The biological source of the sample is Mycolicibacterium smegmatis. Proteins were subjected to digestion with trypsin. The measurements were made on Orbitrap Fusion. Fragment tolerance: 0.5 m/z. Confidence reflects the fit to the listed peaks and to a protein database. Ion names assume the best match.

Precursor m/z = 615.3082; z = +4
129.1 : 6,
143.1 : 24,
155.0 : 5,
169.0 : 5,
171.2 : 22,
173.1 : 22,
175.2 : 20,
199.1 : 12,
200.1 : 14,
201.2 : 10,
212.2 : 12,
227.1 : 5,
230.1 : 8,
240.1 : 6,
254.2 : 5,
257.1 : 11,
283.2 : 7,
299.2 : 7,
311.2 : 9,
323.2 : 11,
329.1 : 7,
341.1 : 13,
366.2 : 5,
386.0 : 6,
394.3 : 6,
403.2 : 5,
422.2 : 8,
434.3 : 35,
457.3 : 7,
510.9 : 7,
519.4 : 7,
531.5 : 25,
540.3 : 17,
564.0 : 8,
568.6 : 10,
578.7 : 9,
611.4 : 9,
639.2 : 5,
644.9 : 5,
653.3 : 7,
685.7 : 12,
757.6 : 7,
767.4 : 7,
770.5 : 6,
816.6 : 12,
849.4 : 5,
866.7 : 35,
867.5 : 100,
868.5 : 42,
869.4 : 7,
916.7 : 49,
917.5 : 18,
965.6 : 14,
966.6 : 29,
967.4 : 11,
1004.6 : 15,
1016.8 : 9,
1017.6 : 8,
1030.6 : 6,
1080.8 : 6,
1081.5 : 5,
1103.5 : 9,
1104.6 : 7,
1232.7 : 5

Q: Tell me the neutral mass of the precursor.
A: Neutral mass = 4 × (m/z − 1.00728) = 2457.204 Da.

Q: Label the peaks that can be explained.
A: {"y1 +R": 175.2, "y3 +LD": 403.2, "y4 +H": 540.3, "y6 +TE": 770.5, "y7 +P": 867.5, "y7²⁺": 434.3, "y8 +V": 966.6, "y9 +H": 1103.5, "y10 +E": 1232.7, "y11²⁺ +H": 685.7, "y13²⁺ +FD": 816.6, "y14²⁺ +T": 866.7, "y14³⁺": 578.7, "y15²⁺ +V": 916.7, "y17²⁺ +TV": 1016.8, "y19²⁺ +GA": 1080.8, "b2 +VA": 171.2, "b3 +Q": 299.2, "b15³⁺": 531.5, "y7-H2O": 849.4, "a2": 143.1, "y7 M+1": 868.5, "y8 M+1": 967.4, "y9 M+1": 1104.6}

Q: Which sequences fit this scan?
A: VAQGATVVTFDHEHVPTEHLDR
Estimated confidence: 99%
Could also be: nothing close

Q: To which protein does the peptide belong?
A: N5-carboxyaminoimidazole ribonucleotide synthase (purK, I7FHE6), residues 73 to 94.

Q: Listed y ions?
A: y1, y3, y4, y6, y7, y8, y9, y10, y11, y13, y14, y15, y17 and y19.

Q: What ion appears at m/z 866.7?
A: m/z 866.7 is y14²⁺: the last 14 residues (TFDHEHVPTEHLDR), charge 2+.